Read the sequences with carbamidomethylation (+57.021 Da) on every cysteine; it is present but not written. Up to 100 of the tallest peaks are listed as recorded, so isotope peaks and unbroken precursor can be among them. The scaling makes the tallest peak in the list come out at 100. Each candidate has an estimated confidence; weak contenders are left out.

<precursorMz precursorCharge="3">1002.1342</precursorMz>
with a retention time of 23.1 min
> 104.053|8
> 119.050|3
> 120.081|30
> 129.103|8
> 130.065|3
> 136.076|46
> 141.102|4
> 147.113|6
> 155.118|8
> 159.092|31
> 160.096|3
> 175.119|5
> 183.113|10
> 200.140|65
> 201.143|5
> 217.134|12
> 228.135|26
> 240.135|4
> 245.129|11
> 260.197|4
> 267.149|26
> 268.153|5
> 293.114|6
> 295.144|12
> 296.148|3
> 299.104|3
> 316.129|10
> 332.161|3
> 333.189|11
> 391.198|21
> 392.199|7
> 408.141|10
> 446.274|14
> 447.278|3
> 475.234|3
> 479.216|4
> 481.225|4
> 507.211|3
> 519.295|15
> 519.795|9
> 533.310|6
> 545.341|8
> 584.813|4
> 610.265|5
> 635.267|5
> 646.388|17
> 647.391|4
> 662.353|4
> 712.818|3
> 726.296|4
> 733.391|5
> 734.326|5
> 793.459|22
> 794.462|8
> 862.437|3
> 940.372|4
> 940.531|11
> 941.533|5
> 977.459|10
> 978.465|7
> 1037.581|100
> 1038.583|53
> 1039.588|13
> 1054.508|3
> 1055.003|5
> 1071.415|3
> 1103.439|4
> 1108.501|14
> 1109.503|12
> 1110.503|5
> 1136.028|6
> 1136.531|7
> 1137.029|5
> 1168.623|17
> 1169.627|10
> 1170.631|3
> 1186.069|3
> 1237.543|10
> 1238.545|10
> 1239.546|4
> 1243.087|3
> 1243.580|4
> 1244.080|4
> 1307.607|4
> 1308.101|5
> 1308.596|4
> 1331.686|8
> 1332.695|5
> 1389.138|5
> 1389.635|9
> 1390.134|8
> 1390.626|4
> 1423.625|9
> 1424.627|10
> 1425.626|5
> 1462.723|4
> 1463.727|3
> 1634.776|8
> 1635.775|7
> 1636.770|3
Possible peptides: {"NLYEDVYSEEKGDMYMPFFTVLGTR": 0.99}
Mods: none
Formula: C136H198N30O43S2
Calculated mass: 3003.3670 Da
Mass error: +4.6 ppm
Matched intensity: 75%
Source protein: Glideosome-associated protein 50 (GAP50, Q8I2X3)
Residues: 82-106
Organism: Plasmodium falciparum
Precursor neutral mass: 3003.381 Da
Order not fixed by the main ion series: N1-L2, S8-K11, G12-D13, G23-T24
Marked peaks:
175.119 y1
333.189 y3
446.274 y4
545.341 y5
646.388 y6
793.459 y7
940.531 y8
1037.581 y9
519.295 y9^2+
1168.623 y10
584.813 y10^2+
1331.686 y11
1462.723 y12
1634.776 y14
1054.508 y18^2+
1136.028 y19^2+
1243.087 y21^2+
1307.607 y22^2+
1389.138 y23^2+
228.135 b2
391.198 b3
635.267 b5
200.140 a2
217.134 PF-CO internal
245.129 PF internal
267.149 FF-CO internal
293.114 YE internal
295.144 FF internal
392.199 PFF internal
408.141 YED internal
479.216 VYSE internal
507.211 YEDV internal
104.053 immonium M
120.081 immonium F
136.076 immonium Y
201.143 a2 M+1
268.153 FF-CO internal M+1
296.148 FF internal M+1
447.278 y4 M+1
519.795 y9^2+ M+1
647.391 y6 M+1
794.462 y7 M+1
941.533 y8 M+1
1038.583 y9 M+1
1039.588 y9 M+2
1055.003 y18^2+ M+1
1136.531 y19^2+ M+1
1137.029 y19^2+ M+2
1169.627 y10 M+1
1170.631 y10 M+2
1243.580 y21^2+ M+1
1244.080 y21^2+ M+2
1308.101 y22^2+ M+1
1308.596 y22^2+ M+2
1332.695 y11 M+1
1389.635 y23^2+ M+1
1390.134 y23^2+ M+2
1390.626 y23^2+ M+3
1463.727 y12 M+1
1635.775 y14 M+1
1636.770 y14 M+2

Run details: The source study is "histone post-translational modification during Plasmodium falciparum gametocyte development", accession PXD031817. The sample under study is from Plasmodium falciparum 3D7. Conditions of this sample: strain: 3D7; material: gametocytes; extract: acid-extracted histones, in-gel digest. Protease: trypsin. Measurements were performed with Q Exactive Plus as the instrument.